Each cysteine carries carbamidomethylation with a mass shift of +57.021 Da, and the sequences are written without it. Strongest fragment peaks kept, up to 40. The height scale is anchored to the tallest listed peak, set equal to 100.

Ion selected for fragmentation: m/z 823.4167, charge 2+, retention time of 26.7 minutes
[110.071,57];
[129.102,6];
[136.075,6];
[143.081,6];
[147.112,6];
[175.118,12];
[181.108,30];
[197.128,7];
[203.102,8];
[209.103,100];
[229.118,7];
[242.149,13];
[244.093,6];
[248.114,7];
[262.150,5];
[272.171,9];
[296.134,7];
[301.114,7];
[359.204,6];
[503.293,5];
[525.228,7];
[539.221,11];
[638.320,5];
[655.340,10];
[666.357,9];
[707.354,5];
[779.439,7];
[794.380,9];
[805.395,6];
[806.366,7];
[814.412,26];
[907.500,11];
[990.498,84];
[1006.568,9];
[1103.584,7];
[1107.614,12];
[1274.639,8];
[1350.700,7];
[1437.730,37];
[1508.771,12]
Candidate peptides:
1. HASNETVQLYQLSR | confident, 99%
Modified residues: none
Chemical formula: C70H112N22O24
Calculated mass: 1644.8220 Da
Precursor mass error: -1.9 ppm
Explained intensity: 64%
Bond coverage: 11 of 13
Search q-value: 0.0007
From protein: Mitochondrial pyruvate carrier 1 (MPC1, Q949R9)
Protein positions: 78-91
Protein's organism: Arabidopsis thaliana
Peptide ends: one end was not made by the enzyme
Order not fixed by the main ion series: N4-E5, Q11-L12
Assignments: 110.071: immonium H | 136.075: immonium Y | 175.118: y1 | 181.108: a2 | 209.103: b2 | 242.149: internal-QL | 244.093: internal-NE | 262.150: y2 | 296.134: b3 | 503.293: y4 | 539.221: b5 | 666.357: y5 | 779.439: y6 | 814.412: precursor-H2O^2+ | 907.500: y7 | 1006.568: y8 | 1107.614: y9 | 1350.700: y11 | 1437.730: y12 | 1508.771: y13

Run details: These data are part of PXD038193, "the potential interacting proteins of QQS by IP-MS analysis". Source species: Arabidopsis thaliana. Conditions of this sample: material: anthers; time: flower stage 12-15; genotype: QQS overexpression (35S:QQS-Flag); extract: anti-FLAG immunoprecipitation. Proteolysis: trypsin. Spectra from LTQ, fragmentation method HCD.